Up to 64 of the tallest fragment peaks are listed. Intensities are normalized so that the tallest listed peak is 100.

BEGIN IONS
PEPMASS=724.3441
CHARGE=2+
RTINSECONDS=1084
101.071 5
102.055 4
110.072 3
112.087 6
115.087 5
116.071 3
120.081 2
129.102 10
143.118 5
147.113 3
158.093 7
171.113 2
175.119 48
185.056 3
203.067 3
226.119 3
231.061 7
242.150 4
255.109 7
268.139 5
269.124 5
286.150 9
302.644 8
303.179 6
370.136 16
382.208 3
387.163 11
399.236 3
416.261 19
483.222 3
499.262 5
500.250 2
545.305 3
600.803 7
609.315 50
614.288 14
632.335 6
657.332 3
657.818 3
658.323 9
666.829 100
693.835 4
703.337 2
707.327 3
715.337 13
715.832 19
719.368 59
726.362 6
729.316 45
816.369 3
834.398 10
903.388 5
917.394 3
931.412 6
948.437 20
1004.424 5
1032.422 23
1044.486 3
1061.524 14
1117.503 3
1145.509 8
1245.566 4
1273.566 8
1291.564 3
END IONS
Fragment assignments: immonium Q (101.07), immonium E (102.06), immonium R-NH3 (112.09), y1-NH3 (158.09), y1 (175.12), a2 (203.07), b2 (231.06), internal-LQ (242.15), y2-NH3 (286.15), y2 (303.18), b3-NH3 (370.14), b3 (387.16), y3-NH3 (399.24), y3 (416.26), b4-NH3 (483.22), internal-DRLN (499.26), b4 (500.25), y4 (545.31), y10-NH3 2+ (600.80), y10 2+ (609.32), b5 (614.29), y5 (632.34), y11-H2O 2+ (657.82), y11 2+ (666.83), p-H2O 2+ (715.34), p-NH3 2+ (715.83), y6 (719.37), b6 (729.32), y7 (834.40), b8 (903.39), y8-NH3 (931.41), y8 (948.44), a9 (1004.42), b9 (1032.42), y9 (1061.52), b10 (1145.51), a11 (1245.57), b11 (1273.57)
What it could be:
1. DDRLNDSSELQR, high, 99%
Modifications: none
Formula: C56H94N20O25
Precursor mass error: +2.6 ppm
Explained intensity: 84%
Bonds covered: 11 of 11
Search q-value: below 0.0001
Protein's organism: Echinococcus multilocularis
Observed mass: 1446.674 Da
Order not shown by the fragments: none

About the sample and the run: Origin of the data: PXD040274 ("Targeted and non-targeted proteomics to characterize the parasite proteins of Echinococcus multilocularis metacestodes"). organism=Echinococcus multilocularis. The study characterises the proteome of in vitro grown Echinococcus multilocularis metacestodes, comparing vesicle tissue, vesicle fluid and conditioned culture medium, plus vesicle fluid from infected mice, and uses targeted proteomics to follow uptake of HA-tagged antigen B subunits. Sample conditions: material: metacestode vesicle tissue; method: nanoLC C18, Q Exactive, data-dependent label-free. The digest was prepared with trypsin. Note that fragmentation was by HCD.